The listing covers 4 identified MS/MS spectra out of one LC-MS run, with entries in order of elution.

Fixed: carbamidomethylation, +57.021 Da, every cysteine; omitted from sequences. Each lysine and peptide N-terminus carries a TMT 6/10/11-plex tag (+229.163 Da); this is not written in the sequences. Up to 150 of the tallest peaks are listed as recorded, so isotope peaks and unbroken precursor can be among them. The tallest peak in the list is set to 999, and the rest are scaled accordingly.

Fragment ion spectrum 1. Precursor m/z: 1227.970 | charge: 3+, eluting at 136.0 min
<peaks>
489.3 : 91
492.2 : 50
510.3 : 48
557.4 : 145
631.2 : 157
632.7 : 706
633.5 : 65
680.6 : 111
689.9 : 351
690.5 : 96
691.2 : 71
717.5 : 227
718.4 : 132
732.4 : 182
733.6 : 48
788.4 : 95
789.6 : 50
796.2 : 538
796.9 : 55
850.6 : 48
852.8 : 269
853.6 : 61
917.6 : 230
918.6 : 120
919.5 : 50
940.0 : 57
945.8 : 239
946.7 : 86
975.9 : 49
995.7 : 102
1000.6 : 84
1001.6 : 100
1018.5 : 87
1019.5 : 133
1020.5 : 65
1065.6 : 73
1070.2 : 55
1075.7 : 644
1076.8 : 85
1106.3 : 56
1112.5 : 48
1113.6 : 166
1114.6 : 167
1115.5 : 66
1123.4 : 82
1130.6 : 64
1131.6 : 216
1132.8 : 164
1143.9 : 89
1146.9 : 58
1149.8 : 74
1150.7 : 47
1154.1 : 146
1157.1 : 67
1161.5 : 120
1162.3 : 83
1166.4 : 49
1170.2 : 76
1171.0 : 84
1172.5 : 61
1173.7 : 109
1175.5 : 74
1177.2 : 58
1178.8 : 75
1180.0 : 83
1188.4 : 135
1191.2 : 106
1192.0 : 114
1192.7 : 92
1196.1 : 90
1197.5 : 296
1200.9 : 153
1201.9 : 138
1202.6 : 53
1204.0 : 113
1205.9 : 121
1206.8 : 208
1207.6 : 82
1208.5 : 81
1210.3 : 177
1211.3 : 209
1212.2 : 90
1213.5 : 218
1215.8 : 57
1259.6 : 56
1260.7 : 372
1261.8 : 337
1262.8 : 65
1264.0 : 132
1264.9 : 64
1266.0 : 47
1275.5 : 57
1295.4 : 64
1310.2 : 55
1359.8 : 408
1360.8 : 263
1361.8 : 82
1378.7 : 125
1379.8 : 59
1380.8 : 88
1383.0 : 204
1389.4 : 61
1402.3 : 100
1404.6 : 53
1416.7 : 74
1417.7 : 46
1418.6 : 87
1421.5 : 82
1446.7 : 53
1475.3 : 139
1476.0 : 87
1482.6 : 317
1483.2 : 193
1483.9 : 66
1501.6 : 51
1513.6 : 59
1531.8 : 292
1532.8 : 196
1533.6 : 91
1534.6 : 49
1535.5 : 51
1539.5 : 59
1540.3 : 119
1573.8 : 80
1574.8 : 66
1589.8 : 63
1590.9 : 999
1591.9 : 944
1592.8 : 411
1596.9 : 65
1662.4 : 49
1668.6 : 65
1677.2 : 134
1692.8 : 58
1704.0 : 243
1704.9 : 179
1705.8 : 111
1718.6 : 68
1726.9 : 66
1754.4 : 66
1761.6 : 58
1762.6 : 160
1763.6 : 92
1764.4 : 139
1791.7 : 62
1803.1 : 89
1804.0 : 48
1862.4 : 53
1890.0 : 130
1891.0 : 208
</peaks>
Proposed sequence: VCIDAETLEVGDCVSVIPDDSSKPLYLAR picked at isotope +2
Chance of being right: 0.99
Bond coverage: 17 of 28 | Order not fixed by the main ion series: V1-C2, I3-D4, C13-V14, P18-D19, S21-K23, P24-R29
What each peak is: 732.4 [y6], 1264.0 [y9 +SSK], 632.7 [y9++], 1378.7 [y10 +D], 689.9 [y10++], 1590.9 [y12 +PD], 796.2 [y12++], 1704.0 [y13 +I], 1803.1 [y14 +V], 1890.0 [y15 +S], 945.8 [y15++], 1446.7 [y24++], 1482.6 [y25++ +A], 489.3 [b2 +VC], 717.5 [b4 +ID], 788.4 [b5 +A], 917.6 [b6 +E], 1018.5 [b7 +T], 1131.6 [b8 +L], 1260.7 [b9 +E], 1359.8 [b10 +V], 1416.7 [b11 +G], 1531.8 [b12 +D], 1113.6 [b8-H2O], 718.4 [b4 13C], 733.6 [y6 13C], 918.6 [b6 13C], 1261.8 [b9 13C], 1264.9 [y9 13C], 1379.8 [y10 13C], 1417.7 [b11 13C], 1532.8 [b12 13C], 1591.9 [y12 13C], 1704.9 [y13 13C], 1804.0 [y14 13C]

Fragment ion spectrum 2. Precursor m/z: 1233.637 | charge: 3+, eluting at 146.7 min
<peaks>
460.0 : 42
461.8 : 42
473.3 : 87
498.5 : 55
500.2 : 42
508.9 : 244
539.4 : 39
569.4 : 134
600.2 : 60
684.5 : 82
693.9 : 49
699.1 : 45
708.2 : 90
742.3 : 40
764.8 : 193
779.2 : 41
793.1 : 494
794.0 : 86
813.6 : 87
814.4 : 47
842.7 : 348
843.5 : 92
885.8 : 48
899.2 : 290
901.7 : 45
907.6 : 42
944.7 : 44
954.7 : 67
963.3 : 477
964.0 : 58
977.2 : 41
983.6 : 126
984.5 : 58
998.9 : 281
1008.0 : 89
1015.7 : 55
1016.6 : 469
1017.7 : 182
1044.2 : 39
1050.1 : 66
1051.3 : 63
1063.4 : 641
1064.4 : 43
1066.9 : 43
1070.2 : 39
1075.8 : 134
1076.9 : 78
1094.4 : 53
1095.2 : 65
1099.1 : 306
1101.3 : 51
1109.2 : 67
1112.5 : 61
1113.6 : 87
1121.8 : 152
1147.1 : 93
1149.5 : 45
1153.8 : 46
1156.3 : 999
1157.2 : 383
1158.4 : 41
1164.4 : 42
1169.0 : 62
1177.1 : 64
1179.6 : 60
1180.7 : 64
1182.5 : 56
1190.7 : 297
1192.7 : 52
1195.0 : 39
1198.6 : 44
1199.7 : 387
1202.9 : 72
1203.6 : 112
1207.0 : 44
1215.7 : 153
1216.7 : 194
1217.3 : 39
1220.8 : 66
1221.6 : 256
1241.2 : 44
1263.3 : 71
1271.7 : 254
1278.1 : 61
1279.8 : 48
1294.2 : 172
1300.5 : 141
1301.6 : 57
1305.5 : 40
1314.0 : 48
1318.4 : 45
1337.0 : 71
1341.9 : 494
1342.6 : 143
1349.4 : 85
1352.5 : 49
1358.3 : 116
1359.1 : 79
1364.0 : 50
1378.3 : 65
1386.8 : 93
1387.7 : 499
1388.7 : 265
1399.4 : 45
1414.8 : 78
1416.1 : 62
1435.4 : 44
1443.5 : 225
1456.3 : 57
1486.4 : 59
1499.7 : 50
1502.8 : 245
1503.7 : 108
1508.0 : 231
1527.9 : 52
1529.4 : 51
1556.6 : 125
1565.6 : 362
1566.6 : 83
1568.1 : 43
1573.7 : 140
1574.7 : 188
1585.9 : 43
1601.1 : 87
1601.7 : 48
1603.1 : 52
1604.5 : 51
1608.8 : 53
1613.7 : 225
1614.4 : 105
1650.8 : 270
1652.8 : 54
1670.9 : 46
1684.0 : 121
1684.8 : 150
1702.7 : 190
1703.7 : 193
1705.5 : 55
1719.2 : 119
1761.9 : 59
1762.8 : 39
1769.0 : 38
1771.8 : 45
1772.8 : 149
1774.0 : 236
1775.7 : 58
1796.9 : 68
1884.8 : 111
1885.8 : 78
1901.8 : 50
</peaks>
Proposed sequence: QDAKDPTSLLGVLQAEADSTSEGLEDAVHSR picked at isotope +1
Chance of being right: 0.98
Bond coverage: 24 of 30 | Order not fixed by the main ion series: A3-K4, T7-L9, T20-S21, G23-L24, S30-R31
What each peak is: 498.5 [y4], 569.4 [y5 +A], 684.5 [y6 +D], 813.6 [y7 +E], 983.6 [y9 +GL], 1112.5 [y10 +E], 1300.5 [y12 +TS], 1387.7 [y13 +S], 1502.8 [y14 +D], 1573.7 [y15 +A], 1702.7 [y16 +E], 1774.0 [y17 +A], 1901.8 [y18 +Q], 1008.0 [y19++ +L], 1341.9 [y26++], 1399.4 [y27++ +D], 1613.7 [y29++ +AK], 1670.9 [y30++ +D], 473.3 [b2 +QD], 901.7 [b4 +AK], 1016.6 [b5 +D], 508.9 [b5++], 1113.6 [b6 +P], 1414.8 [b9 +TSL], 708.2 [b9++], 1527.9 [b10 +L], 764.8 [b10++], 793.1 [b11++ +G], 1684.0 [b12 +V], 842.7 [b12++], 899.2 [b13++ +L], 963.3 [b14++ +Q], 998.9 [b15++ +A], 1063.4 [b16++ +E], 1156.3 [b18++ +AD], 1358.3 [b22++], 1443.5 [b24++ +GL], 1508.0 [b25++ +E], 1565.6 [b26++ +D], 1601.1 [b27++ +A], 1650.8 [b28++ +V], 1719.2 [b29++ +H], 1349.4 [b22-H2O++], 1199.7 [y11 or b19++], 1386.8 [b23++ or a9], 984.5 [y9 13C], 1017.7 [b5 13C], 1301.6 [y12 13C], 1388.7 [y13 13C], 1503.7 [y14 13C], 1703.7 [y16 13C]

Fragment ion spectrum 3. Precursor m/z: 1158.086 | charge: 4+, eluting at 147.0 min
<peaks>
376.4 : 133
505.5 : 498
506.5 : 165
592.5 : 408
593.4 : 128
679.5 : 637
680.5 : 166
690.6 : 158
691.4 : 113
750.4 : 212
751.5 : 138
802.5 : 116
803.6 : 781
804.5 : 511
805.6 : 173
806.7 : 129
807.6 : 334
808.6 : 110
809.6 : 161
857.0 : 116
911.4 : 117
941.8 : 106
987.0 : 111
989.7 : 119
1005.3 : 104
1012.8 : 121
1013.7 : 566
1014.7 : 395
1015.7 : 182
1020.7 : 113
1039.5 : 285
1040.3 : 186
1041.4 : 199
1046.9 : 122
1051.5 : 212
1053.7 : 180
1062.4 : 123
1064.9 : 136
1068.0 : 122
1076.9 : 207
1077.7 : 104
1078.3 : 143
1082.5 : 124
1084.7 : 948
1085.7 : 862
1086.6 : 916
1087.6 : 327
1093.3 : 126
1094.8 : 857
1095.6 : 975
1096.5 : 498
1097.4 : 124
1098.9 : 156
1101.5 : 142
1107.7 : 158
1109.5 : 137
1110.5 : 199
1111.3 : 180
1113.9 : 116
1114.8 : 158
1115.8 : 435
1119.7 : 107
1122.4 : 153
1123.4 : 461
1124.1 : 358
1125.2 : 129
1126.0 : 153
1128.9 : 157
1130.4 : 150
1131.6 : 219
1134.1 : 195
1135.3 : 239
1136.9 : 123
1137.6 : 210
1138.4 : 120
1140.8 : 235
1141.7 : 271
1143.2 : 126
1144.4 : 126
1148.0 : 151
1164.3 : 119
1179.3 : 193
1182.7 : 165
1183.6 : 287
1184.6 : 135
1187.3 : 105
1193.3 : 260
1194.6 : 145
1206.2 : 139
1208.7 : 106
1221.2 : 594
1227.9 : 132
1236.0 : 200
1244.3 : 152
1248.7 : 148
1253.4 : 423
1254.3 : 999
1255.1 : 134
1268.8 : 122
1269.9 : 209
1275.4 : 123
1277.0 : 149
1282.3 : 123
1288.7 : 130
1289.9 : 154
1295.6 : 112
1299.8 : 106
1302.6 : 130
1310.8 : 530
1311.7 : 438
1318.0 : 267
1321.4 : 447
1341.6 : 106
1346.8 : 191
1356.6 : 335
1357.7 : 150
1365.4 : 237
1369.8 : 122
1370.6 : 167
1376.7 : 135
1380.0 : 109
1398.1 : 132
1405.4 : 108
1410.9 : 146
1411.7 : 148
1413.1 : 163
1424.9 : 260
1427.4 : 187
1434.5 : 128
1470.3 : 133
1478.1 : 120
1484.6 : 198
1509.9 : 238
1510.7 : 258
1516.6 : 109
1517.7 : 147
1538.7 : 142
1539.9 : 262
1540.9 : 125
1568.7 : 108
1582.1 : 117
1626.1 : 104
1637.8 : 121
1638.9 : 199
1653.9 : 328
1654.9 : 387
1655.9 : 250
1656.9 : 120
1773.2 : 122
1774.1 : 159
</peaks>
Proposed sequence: ALLYLPIAPEVEDPEENPYGPPPDAVQTSLMDEGASSEK picked at isotope +2
Chance of being right: 0.85
Other possibilities: ALLYLPIAPEVEDPEEN[+0.9840]PYGPPPDAVQTSLMDEGASSEK picked at isotope +1 (confidence 0.05)
Either deamidation, or the instrument picked a heavier isotope.
Bond coverage: 18 of 38 | Order not fixed by the main ion series: A1-Y4, P6-I7, P9-D13, P14-N17, P18-Y19, P23-S29, D32-E33
What each peak is under the best match: 376.4 [y1 +K], 505.5 [y2 +E], 592.5 [y3 +S], 679.5 [y4 +S], 750.4 [y5 +A], 807.6 [y6 +G], 1051.5 [y8 +DE], 1182.7 [y9 +M], 1295.6 [y10 +L], 1094.8 [y19++], 1123.4 [y20++ +G], 1253.4 [y22++ +PY], 690.6 [b4], 803.6 [b5 +L], 1013.7 [b7 +PI], 1084.7 [b8 +A], 1653.9 [b13], 1318.0 [b22++], 506.5 [y2 13C], 593.4 [y3 13C], 680.5 [y4 13C], 804.5 [b5 13C], 808.6 [y6 13C], 1014.7 [b7 13C], 1654.9 [b13 13C]

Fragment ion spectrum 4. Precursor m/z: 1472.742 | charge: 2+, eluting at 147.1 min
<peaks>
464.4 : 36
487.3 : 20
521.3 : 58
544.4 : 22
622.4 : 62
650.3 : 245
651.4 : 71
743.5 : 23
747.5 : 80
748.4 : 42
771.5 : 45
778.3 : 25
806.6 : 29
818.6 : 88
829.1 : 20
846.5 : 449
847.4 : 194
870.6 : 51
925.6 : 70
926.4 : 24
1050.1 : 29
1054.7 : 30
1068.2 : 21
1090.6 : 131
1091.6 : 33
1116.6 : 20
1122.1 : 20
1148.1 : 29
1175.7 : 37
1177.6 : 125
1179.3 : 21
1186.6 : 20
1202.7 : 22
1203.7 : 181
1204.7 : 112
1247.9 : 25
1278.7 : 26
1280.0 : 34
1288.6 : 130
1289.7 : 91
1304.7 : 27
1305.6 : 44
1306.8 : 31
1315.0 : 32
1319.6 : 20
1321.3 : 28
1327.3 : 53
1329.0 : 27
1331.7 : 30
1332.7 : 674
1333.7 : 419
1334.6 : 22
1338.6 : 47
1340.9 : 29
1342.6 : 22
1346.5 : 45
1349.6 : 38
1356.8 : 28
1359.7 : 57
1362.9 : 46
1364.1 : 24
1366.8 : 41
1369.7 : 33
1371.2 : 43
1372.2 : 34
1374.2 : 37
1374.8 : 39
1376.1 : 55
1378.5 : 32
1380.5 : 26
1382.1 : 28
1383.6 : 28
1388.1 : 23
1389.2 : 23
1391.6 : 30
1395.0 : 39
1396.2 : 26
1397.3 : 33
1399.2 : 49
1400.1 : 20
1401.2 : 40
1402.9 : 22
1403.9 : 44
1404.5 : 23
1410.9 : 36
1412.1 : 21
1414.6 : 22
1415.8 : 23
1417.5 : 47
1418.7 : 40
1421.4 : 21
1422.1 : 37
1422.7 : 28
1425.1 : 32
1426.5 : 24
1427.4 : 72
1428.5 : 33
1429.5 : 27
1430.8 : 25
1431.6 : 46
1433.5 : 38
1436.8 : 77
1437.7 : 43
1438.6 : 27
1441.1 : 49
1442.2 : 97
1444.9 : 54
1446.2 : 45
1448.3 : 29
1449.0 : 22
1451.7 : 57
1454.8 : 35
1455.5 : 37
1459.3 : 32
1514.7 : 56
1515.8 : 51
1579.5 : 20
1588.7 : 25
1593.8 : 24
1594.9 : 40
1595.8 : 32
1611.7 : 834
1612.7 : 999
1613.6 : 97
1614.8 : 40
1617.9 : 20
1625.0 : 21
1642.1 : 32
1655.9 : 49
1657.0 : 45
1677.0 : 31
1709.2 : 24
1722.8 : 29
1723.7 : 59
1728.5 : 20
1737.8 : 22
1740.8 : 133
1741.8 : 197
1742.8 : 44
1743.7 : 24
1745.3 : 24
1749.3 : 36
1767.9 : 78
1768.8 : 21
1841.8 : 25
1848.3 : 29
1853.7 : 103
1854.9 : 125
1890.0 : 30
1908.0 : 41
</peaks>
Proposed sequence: YAGEPVPFIEPPESFEFYAQQLR picked at isotope +1
Chance of being right: 0.99
Bond coverage: 11 of 22 | Order not fixed by the main ion series: Y1-G3, P7-F8, P12-E13, S14-F15, E16-A19, Q20-R23
What each peak is: 544.4 [y4], 1054.7 [y8], 1288.6 [y10 +SF], 1514.7 [y12 +PE], 1611.7 [y13 +P], 1740.8 [y14 +E], 1853.7 [y15 +I], 521.3 [b3 +YAG], 650.3 [b4 +E], 747.5 [b5 +P], 846.5 [b6 +V], 1090.6 [b8 +PF], 1203.7 [b9 +I], 1332.7 [b10 +E], 1655.9 [b13 +PPE], 1890.0 [b15 +SF], 1593.8 [y13-H2O], 1722.8 [y14-H2O], 1723.7 [y14-NH3], 622.4 [a4], 818.6 [a6], 1175.7 [a9], 1304.7 [a10], 651.4 [b4 13C], 748.4 [b5 13C], 847.4 [b6 13C], 1091.6 [b8 13C], 1204.7 [b9 13C], 1289.7 [y10 13C], 1333.7 [b10 13C], 1515.8 [y12 13C], 1612.7 [y13 13C], 1657.0 [b13 13C], 1854.9 [y15 13C]

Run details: Species sampled: Homo sapiens. Proteins were proteolysed with trypsin. The instrument was Orbitrap Fusion Lumos, and the fragmentation method was CID. Fragment tolerance: 0.5 m/z.